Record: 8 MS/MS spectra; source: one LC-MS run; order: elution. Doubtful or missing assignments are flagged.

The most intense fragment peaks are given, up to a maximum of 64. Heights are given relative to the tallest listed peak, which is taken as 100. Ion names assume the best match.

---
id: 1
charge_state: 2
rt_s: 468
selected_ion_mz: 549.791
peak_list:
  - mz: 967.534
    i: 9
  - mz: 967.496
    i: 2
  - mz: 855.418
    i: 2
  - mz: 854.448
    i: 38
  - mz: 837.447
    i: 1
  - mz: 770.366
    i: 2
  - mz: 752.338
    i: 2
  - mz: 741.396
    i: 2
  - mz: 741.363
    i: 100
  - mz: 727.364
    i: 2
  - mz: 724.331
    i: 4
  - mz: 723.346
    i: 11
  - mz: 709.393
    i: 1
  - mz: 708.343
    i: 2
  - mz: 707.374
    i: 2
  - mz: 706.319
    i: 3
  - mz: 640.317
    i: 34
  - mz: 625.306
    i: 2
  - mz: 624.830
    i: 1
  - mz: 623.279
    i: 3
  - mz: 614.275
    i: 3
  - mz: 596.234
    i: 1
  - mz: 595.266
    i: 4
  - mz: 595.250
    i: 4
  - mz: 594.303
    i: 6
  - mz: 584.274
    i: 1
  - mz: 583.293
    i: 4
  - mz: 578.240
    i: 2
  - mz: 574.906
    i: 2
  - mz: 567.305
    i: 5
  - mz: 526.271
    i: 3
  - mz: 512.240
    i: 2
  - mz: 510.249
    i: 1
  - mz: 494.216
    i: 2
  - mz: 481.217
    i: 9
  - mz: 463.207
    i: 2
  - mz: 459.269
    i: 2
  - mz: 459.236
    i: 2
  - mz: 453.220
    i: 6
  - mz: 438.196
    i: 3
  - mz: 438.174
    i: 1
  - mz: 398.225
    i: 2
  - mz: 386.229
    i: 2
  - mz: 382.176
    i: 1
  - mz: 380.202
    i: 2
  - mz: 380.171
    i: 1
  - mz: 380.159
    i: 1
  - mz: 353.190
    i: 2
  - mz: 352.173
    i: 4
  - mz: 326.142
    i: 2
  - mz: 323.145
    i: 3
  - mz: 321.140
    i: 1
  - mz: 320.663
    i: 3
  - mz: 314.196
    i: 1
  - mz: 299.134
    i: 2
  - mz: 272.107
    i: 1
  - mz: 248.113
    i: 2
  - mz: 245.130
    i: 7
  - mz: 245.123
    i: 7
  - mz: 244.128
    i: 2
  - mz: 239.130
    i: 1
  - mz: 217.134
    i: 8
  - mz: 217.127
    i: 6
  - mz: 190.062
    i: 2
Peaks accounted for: 526.271 -> y_5, 583.293 -> y_6 +G, 640.317 -> y_7 +G, 320.663 -> y_7++, 741.363 -> y_8 +T, 854.448 -> y_9 +I, 967.534 -> y_10 +L, 245.130 -> b_2 +ML, 459.269 -> b_4 +IT, 244.128 -> y_2-NH3, 380.202 -> y_3-H2O, 623.279 -> y_7-NH3, 723.346 -> y_8-H2O, 724.331 -> y_8-NH3, 217.134 -> a_2, 323.145 -> int. AHN, 380.171 -> int. GAHN
Proposed sequence: MLITGGGAHNK (prob. 0.95)

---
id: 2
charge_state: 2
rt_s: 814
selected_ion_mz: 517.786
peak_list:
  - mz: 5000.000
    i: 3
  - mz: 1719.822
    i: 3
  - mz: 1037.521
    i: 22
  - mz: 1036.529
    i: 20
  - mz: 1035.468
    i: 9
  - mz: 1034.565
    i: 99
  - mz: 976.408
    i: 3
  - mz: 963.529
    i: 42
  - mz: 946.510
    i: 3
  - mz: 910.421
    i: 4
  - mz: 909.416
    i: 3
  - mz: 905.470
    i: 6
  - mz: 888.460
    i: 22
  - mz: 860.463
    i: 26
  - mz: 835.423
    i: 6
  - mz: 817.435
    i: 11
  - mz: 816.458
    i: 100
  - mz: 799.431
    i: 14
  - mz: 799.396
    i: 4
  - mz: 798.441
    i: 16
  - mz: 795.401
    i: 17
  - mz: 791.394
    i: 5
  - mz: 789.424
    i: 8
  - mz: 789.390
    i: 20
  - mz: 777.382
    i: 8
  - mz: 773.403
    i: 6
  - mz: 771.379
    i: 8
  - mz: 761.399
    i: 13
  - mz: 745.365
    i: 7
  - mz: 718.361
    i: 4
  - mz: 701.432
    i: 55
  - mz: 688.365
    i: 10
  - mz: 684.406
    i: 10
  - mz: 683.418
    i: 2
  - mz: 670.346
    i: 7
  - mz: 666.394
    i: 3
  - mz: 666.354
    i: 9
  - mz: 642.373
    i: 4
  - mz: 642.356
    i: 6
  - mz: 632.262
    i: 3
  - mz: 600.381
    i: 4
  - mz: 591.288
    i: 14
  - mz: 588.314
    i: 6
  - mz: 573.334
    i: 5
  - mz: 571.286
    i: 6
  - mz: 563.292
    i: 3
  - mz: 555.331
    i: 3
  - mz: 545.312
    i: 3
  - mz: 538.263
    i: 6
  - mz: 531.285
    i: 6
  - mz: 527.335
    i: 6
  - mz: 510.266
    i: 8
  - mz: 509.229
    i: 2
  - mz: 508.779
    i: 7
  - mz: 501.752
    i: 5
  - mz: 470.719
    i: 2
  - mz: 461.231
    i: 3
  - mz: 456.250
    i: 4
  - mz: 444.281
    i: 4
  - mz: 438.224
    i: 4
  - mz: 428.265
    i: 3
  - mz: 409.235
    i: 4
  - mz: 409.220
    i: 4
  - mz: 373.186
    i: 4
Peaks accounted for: 444.281 -> y_4, 600.381 -> y_5 +R, 701.432 -> y_6 +T, 816.458 -> y_7 +D, 963.529 -> y_8 +F, 591.288 -> b_5, 789.390 -> b_7 +PT, 888.460 -> b_8 +V, 683.418 -> y_6-H2O, 684.406 -> y_6-NH3, 798.441 -> y_7-H2O, 799.431 -> y_7-NH3, 946.510 -> y_8-NH3, 771.379 -> b_7-H2O, 563.292 -> a_5, 761.399 -> a_7, 860.463 -> a_8, 508.779 -> prec-H2O++, 1034.565 -> prec, 373.186 -> int. DTR
Proposed sequence: AFDTRPTVK (prob. 0.99)

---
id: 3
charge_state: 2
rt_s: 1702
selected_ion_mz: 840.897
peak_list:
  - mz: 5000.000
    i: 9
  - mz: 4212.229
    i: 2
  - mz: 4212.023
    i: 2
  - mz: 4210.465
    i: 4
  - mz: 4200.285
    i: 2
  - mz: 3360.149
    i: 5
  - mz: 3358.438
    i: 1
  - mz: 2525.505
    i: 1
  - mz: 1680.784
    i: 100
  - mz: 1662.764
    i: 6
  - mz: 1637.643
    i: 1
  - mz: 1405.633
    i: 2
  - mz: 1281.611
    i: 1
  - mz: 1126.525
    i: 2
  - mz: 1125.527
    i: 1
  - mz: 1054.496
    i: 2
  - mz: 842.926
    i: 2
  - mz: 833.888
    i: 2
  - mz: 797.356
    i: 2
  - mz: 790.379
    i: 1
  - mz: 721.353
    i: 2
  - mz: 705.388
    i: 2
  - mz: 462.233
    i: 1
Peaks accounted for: 462.233 -> b_4, 1405.633 -> b_12, 1680.784 -> prec
Proposed sequence: QYIGEREDIDADTR (prob. 0.60); another sequence or form (prob. 0.40)

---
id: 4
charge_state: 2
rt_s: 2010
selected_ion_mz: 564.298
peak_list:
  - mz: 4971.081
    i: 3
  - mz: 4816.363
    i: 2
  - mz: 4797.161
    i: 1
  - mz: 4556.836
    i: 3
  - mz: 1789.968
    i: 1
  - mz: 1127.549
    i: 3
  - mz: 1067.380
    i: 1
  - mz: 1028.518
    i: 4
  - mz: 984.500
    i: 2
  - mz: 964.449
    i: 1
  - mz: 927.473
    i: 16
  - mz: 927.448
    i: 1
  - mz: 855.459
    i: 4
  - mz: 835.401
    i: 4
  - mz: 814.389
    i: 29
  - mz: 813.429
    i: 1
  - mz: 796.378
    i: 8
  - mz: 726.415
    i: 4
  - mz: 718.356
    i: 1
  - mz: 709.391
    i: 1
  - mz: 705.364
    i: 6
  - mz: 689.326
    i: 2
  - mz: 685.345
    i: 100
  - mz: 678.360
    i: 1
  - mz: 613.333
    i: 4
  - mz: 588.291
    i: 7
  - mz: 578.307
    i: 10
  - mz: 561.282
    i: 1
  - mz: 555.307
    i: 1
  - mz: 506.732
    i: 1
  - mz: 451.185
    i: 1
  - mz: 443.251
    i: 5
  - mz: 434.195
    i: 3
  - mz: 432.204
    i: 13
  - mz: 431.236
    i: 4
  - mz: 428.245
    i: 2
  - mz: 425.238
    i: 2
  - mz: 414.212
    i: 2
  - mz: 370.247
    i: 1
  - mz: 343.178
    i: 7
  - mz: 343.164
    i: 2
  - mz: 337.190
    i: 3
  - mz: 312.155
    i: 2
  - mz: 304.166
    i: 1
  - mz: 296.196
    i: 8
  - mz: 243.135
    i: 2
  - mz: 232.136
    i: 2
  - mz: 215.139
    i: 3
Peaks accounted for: 432.204 -> y_3 +PC(cam)R, 588.291 -> y_5 +GV, 685.345 -> y_6 +P, 343.178 -> y_6++, 814.389 -> y_7 +E, 927.473 -> y_8 +I, 1028.518 -> y_9 +T, 443.251 -> b_4, 796.378 -> y_7-H2O, 296.196 -> b_3-H2O, 425.238 -> b_4-H2O, 215.139 -> int. TI, 243.135 -> int. IE
Proposed sequence: VTIEPGVPC(cam)R (prob. 0.99)
Likely co-fragmented peptide: AKVEQGLEEQFQAGR/3 at m/z 563.96, with 431.236 -> y_4, 578.307 -> y_5, 613.333 -> b_6, 726.415 -> b_7, 855.459 -> b_8, 964.449 -> y_8, 984.500 -> b_9

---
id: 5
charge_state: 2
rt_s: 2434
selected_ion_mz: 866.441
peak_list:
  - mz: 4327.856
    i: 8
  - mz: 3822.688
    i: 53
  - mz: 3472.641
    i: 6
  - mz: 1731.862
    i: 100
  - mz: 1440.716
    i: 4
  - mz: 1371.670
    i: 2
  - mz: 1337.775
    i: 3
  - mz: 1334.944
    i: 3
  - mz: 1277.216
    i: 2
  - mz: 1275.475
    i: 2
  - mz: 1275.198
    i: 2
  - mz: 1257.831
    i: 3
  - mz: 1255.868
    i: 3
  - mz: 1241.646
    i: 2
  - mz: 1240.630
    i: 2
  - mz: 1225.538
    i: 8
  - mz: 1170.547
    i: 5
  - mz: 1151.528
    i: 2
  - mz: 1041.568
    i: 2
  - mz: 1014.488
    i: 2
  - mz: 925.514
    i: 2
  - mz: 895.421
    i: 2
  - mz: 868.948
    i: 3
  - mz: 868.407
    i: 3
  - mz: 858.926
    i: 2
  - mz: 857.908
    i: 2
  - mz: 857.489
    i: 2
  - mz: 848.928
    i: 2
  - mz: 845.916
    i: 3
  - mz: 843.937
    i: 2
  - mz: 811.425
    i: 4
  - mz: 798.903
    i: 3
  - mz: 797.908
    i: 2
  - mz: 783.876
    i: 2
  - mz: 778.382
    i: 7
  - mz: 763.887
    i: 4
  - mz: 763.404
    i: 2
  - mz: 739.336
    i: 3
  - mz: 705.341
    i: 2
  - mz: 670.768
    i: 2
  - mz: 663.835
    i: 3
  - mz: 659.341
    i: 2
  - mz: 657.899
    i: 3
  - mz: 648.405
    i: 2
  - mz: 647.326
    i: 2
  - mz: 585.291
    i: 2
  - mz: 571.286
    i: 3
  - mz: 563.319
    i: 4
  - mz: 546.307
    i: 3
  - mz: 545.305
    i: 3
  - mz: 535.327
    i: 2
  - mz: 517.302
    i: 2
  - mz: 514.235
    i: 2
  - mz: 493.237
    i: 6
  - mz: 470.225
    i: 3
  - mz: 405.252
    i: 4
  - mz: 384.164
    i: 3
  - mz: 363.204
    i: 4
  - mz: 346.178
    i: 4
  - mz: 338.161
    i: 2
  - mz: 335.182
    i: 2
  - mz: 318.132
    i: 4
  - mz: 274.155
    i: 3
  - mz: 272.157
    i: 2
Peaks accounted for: 778.382 -> y_6, 585.291 -> y_9++ +LYD, 1440.716 -> y_12 +ASI, 363.204 -> b_3 +KYA, 563.319 -> b_5 +SI, 274.155 -> b_2-H2O, 346.178 -> b_3-NH3, 545.305 -> b_5-H2O, 535.327 -> a_5
Proposed sequence: KYASILYDPQSQYR (prob. 0.35); another sequence or form (prob. 0.65)

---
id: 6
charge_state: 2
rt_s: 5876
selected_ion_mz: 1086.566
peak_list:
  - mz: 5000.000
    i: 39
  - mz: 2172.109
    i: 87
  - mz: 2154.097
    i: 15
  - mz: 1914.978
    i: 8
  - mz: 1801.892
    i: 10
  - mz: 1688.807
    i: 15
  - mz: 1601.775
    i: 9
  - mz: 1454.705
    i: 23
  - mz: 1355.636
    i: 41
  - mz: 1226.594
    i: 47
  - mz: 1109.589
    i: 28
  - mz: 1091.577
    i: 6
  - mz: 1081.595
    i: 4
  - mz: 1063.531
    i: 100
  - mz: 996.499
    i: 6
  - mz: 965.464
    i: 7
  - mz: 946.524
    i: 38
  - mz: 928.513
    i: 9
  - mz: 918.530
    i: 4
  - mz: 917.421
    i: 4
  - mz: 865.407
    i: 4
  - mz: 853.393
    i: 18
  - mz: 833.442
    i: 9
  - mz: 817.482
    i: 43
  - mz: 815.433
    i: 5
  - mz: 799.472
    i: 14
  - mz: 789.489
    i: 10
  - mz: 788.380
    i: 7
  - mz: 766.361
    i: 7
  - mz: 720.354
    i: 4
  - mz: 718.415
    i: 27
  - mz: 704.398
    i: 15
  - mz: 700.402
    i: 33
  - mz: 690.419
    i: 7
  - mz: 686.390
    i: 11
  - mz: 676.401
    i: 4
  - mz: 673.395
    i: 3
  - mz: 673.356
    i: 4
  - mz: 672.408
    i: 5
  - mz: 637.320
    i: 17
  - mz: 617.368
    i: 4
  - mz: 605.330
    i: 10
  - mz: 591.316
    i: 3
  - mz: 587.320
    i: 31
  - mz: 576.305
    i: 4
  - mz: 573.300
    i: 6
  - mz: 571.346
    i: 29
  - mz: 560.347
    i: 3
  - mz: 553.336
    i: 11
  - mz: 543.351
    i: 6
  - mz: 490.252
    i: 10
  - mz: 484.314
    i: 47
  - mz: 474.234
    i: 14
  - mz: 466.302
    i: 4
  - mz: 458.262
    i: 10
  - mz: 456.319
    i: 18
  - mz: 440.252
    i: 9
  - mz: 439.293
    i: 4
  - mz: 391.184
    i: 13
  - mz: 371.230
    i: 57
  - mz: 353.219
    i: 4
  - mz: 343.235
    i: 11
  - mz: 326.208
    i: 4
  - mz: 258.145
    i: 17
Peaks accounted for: 1688.807 -> y_14, 1801.892 -> y_15 +L, 1914.978 -> y_16 +I, 258.145 -> b_2 +EK, 371.230 -> b_3 +I, 484.314 -> b_4 +L, 1109.589 -> b_9, 353.219 -> b_3-H2O, 466.302 -> b_4-H2O, 1091.577 -> b_9-H2O, 343.235 -> a_3, 456.319 -> a_4, 2172.109 -> prec
Proposed sequence: EKILQISC(cam)HQVSPKTM(ox)EK (prob. 0.40); another sequence or form (prob. 0.60)

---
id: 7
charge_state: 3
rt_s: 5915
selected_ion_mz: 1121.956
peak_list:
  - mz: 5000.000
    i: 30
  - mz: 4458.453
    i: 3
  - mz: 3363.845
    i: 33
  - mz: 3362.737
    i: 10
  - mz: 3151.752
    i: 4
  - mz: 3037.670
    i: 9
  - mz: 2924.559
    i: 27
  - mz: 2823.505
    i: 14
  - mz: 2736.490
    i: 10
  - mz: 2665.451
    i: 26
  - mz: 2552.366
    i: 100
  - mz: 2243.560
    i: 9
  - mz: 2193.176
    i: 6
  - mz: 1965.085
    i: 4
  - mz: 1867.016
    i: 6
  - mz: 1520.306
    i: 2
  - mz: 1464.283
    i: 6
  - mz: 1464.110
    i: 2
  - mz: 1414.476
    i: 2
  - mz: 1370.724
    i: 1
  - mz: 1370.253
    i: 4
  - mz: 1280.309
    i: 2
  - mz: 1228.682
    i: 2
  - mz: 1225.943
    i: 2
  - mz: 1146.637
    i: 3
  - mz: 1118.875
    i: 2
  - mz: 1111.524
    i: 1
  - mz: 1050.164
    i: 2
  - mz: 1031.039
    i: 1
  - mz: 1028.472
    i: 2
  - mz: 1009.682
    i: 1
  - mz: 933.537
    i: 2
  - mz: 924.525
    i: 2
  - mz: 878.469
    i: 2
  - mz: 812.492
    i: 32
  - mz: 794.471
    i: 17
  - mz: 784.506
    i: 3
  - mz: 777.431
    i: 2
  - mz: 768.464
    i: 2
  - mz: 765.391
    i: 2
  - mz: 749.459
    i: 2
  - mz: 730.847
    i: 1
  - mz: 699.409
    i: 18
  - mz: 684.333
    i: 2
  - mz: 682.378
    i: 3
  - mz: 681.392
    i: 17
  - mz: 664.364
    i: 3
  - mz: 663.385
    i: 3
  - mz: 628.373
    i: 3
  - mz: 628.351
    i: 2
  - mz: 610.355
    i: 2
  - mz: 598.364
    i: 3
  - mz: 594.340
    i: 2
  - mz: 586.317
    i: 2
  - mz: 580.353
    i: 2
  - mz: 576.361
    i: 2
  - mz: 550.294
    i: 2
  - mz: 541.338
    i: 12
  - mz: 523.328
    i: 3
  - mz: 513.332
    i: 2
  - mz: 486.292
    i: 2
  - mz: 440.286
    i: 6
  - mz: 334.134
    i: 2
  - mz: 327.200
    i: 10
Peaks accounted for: 1965.085 -> y_19, 2193.176 -> y_21 +NN, 1146.637 -> y_22++ +V, 2552.366 -> y_24 +PY, 2665.451 -> y_25 +L, 2736.490 -> y_26 +A, 2823.505 -> y_27 +S, 2924.559 -> y_28 +T, 3037.670 -> y_29 +I, 327.200 -> b_3 +NVL, 440.286 -> b_4 +I, 541.338 -> b_5 +T, 628.373 -> b_6 +S, 699.409 -> b_7 +A, 812.492 -> b_8 +L, 924.525 -> y_18-H2O++, 523.328 -> b_5-H2O, 610.355 -> b_6-H2O, 681.392 -> b_7-H2O, 682.378 -> b_7-NH3, 794.471 -> b_8-H2O, 3363.845 -> prec
Proposed sequence: NVLITSALPYVNNVPHLGNLIGSLLSADVFGR (prob. 0.90)

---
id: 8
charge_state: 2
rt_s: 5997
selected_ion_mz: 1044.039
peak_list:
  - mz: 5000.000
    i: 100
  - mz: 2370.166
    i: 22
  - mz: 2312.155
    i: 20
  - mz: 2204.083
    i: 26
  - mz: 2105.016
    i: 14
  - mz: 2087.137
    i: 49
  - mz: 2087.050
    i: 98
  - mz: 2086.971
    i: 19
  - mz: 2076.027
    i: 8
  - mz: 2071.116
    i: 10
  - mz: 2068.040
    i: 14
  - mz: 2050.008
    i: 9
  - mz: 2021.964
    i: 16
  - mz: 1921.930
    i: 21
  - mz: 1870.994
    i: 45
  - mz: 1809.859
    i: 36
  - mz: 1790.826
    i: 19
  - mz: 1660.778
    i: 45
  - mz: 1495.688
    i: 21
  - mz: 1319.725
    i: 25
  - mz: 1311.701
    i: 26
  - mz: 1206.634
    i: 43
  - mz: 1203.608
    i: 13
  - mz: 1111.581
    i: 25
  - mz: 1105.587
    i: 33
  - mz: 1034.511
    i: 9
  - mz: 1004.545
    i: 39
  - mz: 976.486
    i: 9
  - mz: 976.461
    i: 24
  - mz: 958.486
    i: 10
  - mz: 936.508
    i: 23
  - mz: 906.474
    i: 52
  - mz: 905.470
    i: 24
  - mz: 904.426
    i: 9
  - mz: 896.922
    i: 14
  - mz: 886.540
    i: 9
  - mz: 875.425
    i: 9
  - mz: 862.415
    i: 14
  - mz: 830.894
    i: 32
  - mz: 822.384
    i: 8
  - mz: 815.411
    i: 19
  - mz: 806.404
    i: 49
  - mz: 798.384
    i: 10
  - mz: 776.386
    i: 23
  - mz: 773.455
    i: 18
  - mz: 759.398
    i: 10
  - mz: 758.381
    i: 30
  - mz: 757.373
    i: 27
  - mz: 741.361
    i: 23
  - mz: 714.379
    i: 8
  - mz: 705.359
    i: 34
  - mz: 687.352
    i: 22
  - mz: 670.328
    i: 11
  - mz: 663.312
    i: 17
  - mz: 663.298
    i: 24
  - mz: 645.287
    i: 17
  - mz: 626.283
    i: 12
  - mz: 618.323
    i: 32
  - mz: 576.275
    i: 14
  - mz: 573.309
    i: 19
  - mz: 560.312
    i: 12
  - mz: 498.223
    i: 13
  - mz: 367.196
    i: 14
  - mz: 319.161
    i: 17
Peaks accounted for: 367.196 -> y_3 +YGK, 1111.581 -> y_10, 1311.701 -> y_12 +SL, 1870.994 -> y_17, 663.298 -> b_6, 776.386 -> b_7 +I, 976.486 -> b_9 +SL, 1206.634 -> y_11-H2O, 498.223 -> b_5-H2O, 645.287 -> b_6-H2O, 758.381 -> b_7-H2O, 958.486 -> b_9-H2O
Proposed sequence: TDPTTFISLGDFLAQLYGK (prob. 0.90)

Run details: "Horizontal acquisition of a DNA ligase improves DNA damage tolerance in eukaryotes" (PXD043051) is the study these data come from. The sample comes from Adineta vaga. Soluble protein extraction by Dounce lysis, dialysis, FASP tryptic digestion, nanoUHPLC (C18 25 cm) on timsTOF Pro (Bruker) nanoLC-MS/MS. Digestion enzyme: trypsin. For these measurements the instrument was timsTOF Pro.